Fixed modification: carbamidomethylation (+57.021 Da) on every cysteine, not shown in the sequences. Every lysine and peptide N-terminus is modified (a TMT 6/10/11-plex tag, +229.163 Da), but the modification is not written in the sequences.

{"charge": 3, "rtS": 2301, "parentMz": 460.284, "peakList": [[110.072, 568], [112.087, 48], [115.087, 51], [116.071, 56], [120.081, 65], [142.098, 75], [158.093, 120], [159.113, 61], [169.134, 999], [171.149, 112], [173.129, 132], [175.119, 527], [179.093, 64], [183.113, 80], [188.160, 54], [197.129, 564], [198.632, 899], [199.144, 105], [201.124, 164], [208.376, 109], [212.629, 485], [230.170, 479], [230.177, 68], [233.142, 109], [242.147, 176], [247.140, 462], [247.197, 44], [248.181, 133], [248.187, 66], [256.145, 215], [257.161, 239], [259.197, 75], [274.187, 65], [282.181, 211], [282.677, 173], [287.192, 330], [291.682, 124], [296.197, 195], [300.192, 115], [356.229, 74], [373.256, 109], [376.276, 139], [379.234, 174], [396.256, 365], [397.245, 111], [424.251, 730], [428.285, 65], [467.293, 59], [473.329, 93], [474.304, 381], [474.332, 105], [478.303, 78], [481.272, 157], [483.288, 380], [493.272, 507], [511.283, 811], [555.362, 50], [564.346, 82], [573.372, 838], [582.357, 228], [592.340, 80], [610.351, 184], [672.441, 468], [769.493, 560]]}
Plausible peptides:
- GHSVPVVTVVR - 0.99
Modifications: only the fixed ones | Chemical formula: C59[13C]4H108N17[15N]O16 | Matched intensity: 79% | Bonds covered: 10 of 10 | Protein match: Protein HTATIP2 (HTATIP2, Q9BUP3) | Protein positions: 198-208 | Taxon: Homo sapiens | Observed mass: 1377.830 Da | Termini: one end was not made by the enzyme | Residues the ladder does not order: none
Assignments:
| m/z | ion |
|---|---|
| 110.072 | immonium H |
| 112.087 | immonium R-NH3 |
| 158.093 | y1-NH3+ |
| 169.134 | int(VP-CO) |
| 171.149 | int(VV-CO) |
| 173.129 | int(VT-CO) |
| 175.119 | y1+ |
| 183.113 | int(VT-H2O) |
| 197.129 | int(VP) |
| 199.144 | int(VV) |
| 201.124 | int(VT) |
| 212.629 | b2++ |
| 230.170 | whole tag |
| 247.140 | b3-H2O++ |
| 256.145 | b3++ |
| 257.161 | y2-NH3+ |
| 259.197 | a1+ |
| 274.187 | y2+ |
| 282.181 | int(VVT-H2O) |
| 287.192 | b1+ |
| 296.197 | int(VPV) |
| 300.192 | int(VVT) |
| 356.229 | y3-NH3+ |
| 373.256 | y3+ |
| 396.256 | a2+ |
| 397.245 | int(PVVT) |
| 424.251 | b2+ |
| 474.304 | y4+ |
| 478.303 | y9++ |
| 483.288 | a3+ |
| 493.272 | b3-H2O+ |
| 511.283 | b3+ |
| 555.362 | y5-H2O+ |
| 573.372 | y5+ |
| 582.357 | a4+ |
| 592.340 | b4-H2O+ |
| 610.351 | b4+ |
| 672.441 | y6+ |
| 769.493 | y7+ |

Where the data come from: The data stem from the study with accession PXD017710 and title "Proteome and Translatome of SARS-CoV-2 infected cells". The sample under study is from Homo sapiens. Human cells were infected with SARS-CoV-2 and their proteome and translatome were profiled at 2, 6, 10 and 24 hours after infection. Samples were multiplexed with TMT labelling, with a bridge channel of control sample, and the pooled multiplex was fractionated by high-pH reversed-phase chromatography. The sample: run type: fraction series; material: cells; fraction: 8. Digested with trypsin. Instrument: Q Exactive HF (fragmentation by HCD).